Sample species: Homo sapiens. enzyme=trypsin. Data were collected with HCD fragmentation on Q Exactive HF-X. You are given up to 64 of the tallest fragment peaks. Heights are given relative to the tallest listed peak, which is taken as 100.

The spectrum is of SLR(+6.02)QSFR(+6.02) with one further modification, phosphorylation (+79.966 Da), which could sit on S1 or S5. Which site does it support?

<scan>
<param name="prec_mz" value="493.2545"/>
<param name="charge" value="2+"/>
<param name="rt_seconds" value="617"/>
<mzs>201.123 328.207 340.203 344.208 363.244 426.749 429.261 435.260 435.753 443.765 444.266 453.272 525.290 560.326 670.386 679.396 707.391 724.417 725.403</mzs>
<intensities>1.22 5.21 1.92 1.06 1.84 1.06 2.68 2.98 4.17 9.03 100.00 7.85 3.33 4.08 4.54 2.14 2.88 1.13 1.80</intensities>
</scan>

Site assignment: S5 (SLR(+6.02)QS(+79.97)FR(+6.02)). A modification at S5 accounts for b_2 at 201.123 and b_3 at 363.244, whereas one at S1 does not.

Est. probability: 99%
Peak identities: y_2 (328.207), b_2 (201.123), b_3 (363.244), y_4-H3PO4 (525.290), y_5-H3PO4 2+ (344.208), b_5-H3PO4 (560.326), b_6-H3PO4 (707.391), prec-H3PO4 2+ (444.266)